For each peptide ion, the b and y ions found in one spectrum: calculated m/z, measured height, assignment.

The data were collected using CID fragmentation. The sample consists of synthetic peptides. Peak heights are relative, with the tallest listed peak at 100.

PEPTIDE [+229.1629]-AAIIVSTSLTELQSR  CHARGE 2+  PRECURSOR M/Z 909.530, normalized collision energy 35
301.207   25 b_1 | 372.244   61 b_2 | 390.210   2 y_3 | 485.328   88 b_3 | 503.294   21 y_4 | 598.413   83 b_4 |
632.336   6 y_5 | 697.481   57 b_5 | 733.384   15 y_6 | 784.513   20 b_6 | 846.468   13 y_7 | 885.561   4 b_7 |
933.500   24 y_8 | 972.593   5 b_8 | 1034.548   30 y_9 | 1085.677   4 b_9 | 1121.580   100 y_10 | 1186.724   7 b_10 |
1220.648   99 y_11 | 1315.767   11 b_11 | 1333.732   85 y_12 | 1428.851   7 b_12 | 1446.816   30 y_13 | 1517.853   26 y_14 |
1556.910   3 b_13 | 1643.942   3 b_14

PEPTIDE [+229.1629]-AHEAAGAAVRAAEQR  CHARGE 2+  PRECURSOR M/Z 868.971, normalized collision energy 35
301.207   13 b_1 | 303.178   40 y_2 | 419.224   7 b_7²⁺ | 438.266   30 b_2 | 454.743   3 b_8²⁺ | 503.257   7 y_4 |
504.277   3 b_9²⁺ | 567.309   53 b_3 | 574.294   23 y_5 | 582.328   10 b_10²⁺ | 585.821   23 y_12²⁺ | 638.346   30 b_4 |
650.342   7 y_13²⁺ | 653.365   7 b_12²⁺ | 709.383   27 b_5 | 717.886   40 b_13²⁺ | 718.871   17 y_14²⁺ | 766.405   13 b_6 |
781.915   53 b_14²⁺ | 829.464   20 y_7 | 837.442   30 b_7 | 908.479   10 b_8 | 971.538   3 y_9 | 1007.547   13 b_9 |
1028.560   10 y_10 | 1099.597   7 y_11 | 1163.648   17 b_10 | 1170.634   33 y_12 | 1234.685   3 b_11 | 1299.676   3 y_13 |
1305.723   7 b_12 | 1434.765   100 b_13 | 1436.735   7 y_14 | 1562.824   27 b_14

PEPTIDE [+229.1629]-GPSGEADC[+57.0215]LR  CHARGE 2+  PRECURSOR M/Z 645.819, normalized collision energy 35
287.192   10 b_1 | 288.203   2 y_2 | 448.234   83 y_3 | 471.276   7 b_3 | 528.298   7 b_4 | 563.261   3 y_4 |
634.298   16 y_5 | 657.341   27 b_5 | 728.378   12 b_6 | 763.340   2 y_6 | 820.362   5 y_7 | 843.405   100 b_7 |
907.394   3 y_8 | 1003.435   16 b_8 | 1004.447   22 y_9 | 1116.519   13 b_9

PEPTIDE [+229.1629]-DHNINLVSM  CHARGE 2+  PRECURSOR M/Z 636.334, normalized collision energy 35
237.090   2 y_2 | 336.159   2 y_3 | 355.195   2 b_4²⁺ | 412.217   24 b_5²⁺ | 468.759   100 b_6²⁺ | 482.256   2 b_2 |
518.293   73 b_7²⁺ | 561.809   35 b_8²⁺ | 563.286   2 y_5 | 596.299   2 b_3 | 709.383   9 b_4 | 823.426   3 b_5 |
936.510   9 b_6 | 1035.578   5 b_7

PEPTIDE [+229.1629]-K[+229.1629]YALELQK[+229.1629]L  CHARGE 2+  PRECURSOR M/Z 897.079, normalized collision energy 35
489.360   16 y_2 | 532.331   2 b_5²⁺ | 587.428   29 b_1 | 588.873   11 b_6²⁺ | 603.868   2 y_8²⁺ | 617.418   14 y_3 |
652.903   6 b_7²⁺ | 730.502   40 y_4 | 750.491   15 b_2 | 821.529   24 b_3 | 831.531   100 b_8²⁺ | 859.545   15 y_5 |
934.613   14 b_4 | 972.629   12 y_6 | 1043.666   16 y_7 | 1063.655   43 b_5 | 1176.739   15 b_6 | 1206.729   40 y_8 |
1304.798   19 b_7

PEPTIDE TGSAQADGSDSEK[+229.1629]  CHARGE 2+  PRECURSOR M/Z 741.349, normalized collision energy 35
246.108   6 b_3 | 317.146   11 b_4 | 376.276   67 y_1 | 426.219   4 y_6²⁺ | 445.204   30 b_5 | 483.733   3 y_7²⁺ |
505.318   33 y_2 | 516.241   32 b_6 | 519.251   8 y_8²⁺ | 583.280   14 y_9²⁺ | 592.350   76 y_3 | 618.799   16 y_10²⁺ |
631.268   56 b_7 | 662.315   39 y_11²⁺ | 688.290   56 b_8 | 690.826   9 y_12²⁺ | 707.377   69 y_4 | 775.322   8 b_9 |
794.409   34 y_5 | 851.431   100 y_6 | 890.349   22 b_10 | 966.458   90 y_7 | 977.381   5 b_11 | 1037.495   79 y_8 |
1106.423   8 b_12 | 1165.553   9 y_9 | 1236.591   2 y_10

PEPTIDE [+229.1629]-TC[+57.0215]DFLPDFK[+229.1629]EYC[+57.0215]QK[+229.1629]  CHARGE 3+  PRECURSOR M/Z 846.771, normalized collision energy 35
331.218   3 b_1 | 376.276   10 y_1 | 414.218   1 y_4²⁺ | 491.249   6 b_2 | 504.334   4 y_2 | 606.275   46 b_3 |
657.368   7 y_6²⁺ | 664.365   6 y_3 | 730.902   100 y_7²⁺ | 753.344   13 b_4 | 788.416   3 y_8²⁺ | 791.921   8 b_9²⁺ |
827.428   13 y_4 | 836.942   21 y_9²⁺ | 856.442   8 b_10²⁺ | 866.428   21 b_5 | 893.484   6 y_10²⁺ | 937.974   4 b_11²⁺ |
956.471   7 y_5 | 967.018   29 y_11²⁺ | 1017.989   3 b_12²⁺ | 1024.532   4 y_12²⁺ | 1078.508   49 b_7 | 1082.018   7 b_13²⁺ |
1104.547   10 y_13²⁺ | 1225.576   1 b_8 | 1313.729   1 y_6 | 1460.797   2 y_7 | 1672.877   4 y_9

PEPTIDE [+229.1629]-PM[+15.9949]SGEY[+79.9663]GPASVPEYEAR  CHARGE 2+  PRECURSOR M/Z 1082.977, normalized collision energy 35
375.199   3 y_3 | 474.258   4 b_2 | 475.733   1 y_8²⁺ | 538.262   14 y_4 | 561.290   3 b_3 | 618.312   2 b_4 |
747.354   13 b_5 | 764.357   100 y_6 | 846.351   4 y_15²⁺ | 863.426   14 y_7 | 950.458   13 y_8 | 990.384   7 b_6 |
1021.495   3 y_9 | 1047.406   7 b_7 | 1118.548   9 y_10 | 1144.458   1 b_8 | 1175.569   8 y_11 | 1215.495   7 b_9 |
1302.527   3 b_10 | 1401.596   6 b_11 | 1418.599   7 y_12 | 1547.641   1 y_13 | 1604.663   6 y_14 | 1627.691   5 b_13 |
1691.695   4 y_15 | 1790.755   2 b_14 | 1838.730   1 y_16 | 1919.797   3 b_15 | 1990.834   2 b_16

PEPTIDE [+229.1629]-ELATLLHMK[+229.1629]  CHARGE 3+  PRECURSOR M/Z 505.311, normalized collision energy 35
322.691   100 y_3²⁺ | 359.213   3 b_1 | 376.276   82 y_1 | 472.297   3 b_2 | 486.299   2 y_6²⁺ | 507.316   3 y_2 |
543.334   6 b_3 | 569.828   19 b_8²⁺ | 578.360   5 y_8²⁺ | 644.382   95 b_4 | 757.466   66 b_5 | 870.550   88 b_6

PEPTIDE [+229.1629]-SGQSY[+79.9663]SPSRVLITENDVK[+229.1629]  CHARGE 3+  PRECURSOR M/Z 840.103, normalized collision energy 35
317.202   5 b_1 | 374.224   5 b_2 | 376.276   28 y_1 | 467.756   2 y_6²⁺ | 475.344   73 y_2 | 502.282   8 b_3 |
524.298   1 y_7²⁺ | 589.314   5 b_4 | 590.371   15 y_3 | 630.285   34 b_9²⁺ | 679.819   29 b_10²⁺ | 704.414   23 y_4 |
708.425   13 y_10²⁺ | 736.361   30 b_11²⁺ | 751.941   6 y_11²⁺ | 792.903   61 b_12²⁺ | 800.467   45 y_12²⁺ | 832.344   20 b_5 |
833.457   6 y_5 | 843.427   1 b_13²⁺ | 907.948   19 b_14²⁺ | 919.376   15 b_6 | 934.504   36 y_6 | 964.969   13 b_15²⁺ |
965.498   16 y_14²⁺ | 1009.014   12 y_15²⁺ | 1016.429   5 b_7 | 1022.483   100 b_16²⁺ | 1047.588   25 y_7 | 1072.017   12 b_17²⁺ |
1073.043   19 y_16²⁺ | 1101.554   13 y_17²⁺ | 1103.461   5 b_8 | 1160.672   16 y_8 | 1259.741   12 y_9 | 1358.630   1 b_10 |
1471.714   1 b_11 | 1584.798   1 b_12

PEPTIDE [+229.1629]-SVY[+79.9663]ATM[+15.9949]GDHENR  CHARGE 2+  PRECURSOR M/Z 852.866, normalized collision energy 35
289.162   8 y_2 | 317.202   2 b_1 | 416.271   7 b_2 | 418.204   6 y_3 | 555.263   100 y_4 | 644.268   1 b_9²⁺ |
645.234   1 y_10²⁺ | 659.300   8 b_3 | 670.290   5 y_5 | 694.769   2 y_11²⁺ | 727.312   10 y_6 | 730.337   7 b_4 |
765.810   8 b_11²⁺ | 831.385   17 b_5 | 874.347   3 y_7 | 975.395   5 y_8 | 978.421   4 b_6 | 1035.442   2 b_7 |
1046.432   6 y_9 | 1150.469   60 b_8 | 1287.528   3 b_9 | 1289.462   3 y_10 | 1388.530   3 y_11 | 1416.570   8 b_10 |
1530.613   4 b_11